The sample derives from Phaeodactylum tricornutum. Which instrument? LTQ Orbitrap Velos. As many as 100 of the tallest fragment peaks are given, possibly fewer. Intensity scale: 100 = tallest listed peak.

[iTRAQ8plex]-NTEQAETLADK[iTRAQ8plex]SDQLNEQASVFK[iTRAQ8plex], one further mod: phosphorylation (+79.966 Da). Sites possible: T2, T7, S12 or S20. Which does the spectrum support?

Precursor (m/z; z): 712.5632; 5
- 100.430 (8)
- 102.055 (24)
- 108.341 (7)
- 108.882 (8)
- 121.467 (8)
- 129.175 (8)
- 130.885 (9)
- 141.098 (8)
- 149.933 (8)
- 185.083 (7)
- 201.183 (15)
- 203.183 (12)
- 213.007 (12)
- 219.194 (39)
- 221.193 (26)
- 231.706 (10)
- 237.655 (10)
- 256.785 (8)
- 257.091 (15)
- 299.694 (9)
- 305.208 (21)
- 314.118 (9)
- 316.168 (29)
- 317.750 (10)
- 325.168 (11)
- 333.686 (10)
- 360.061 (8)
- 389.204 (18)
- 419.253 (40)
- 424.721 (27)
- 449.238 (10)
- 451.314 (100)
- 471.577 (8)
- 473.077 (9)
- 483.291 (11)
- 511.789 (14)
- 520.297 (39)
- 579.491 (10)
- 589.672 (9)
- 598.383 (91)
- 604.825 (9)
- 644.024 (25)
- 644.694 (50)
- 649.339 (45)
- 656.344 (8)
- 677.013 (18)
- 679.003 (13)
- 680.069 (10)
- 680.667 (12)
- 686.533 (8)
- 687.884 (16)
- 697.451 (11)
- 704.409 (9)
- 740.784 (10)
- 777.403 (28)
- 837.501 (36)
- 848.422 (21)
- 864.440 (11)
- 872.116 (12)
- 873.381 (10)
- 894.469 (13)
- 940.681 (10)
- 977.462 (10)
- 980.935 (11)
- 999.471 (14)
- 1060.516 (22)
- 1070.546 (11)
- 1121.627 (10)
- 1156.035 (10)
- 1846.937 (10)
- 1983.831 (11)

The evidence from y4+ at 864.440 and b14++ at 1070.546 fits S20 and not S12. Evidence: y4+ at 864.440 and b14++ at 1070.546. Fits S20. Does not fit T7. Take b2+ at 520.297, b3+ at 649.339 and b4+ at 777.403: this evidence fits S20 and not T2. Site = S20; peptide = [iTRAQ8plex]-NTEQAETLADK[iTRAQ8plex]SDQLNEQAS[Phospho]VFK[iTRAQ8plex].

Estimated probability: 99%
Identified fragments:
102.055,E immonium
299.694,y2++
305.208,cleaved tag
419.253,b1+
451.314,y1+
483.291,y6-H3PO4++
520.297,b2+
598.383,y2+
604.825,y8-H3PO4++
649.339,b3+
697.451,y3+
777.403,b4+
837.501,y5-H3PO4+
848.422,b5+
864.440,y4+
977.462,b6+
1060.516,b7-H2O+
1070.546,b14++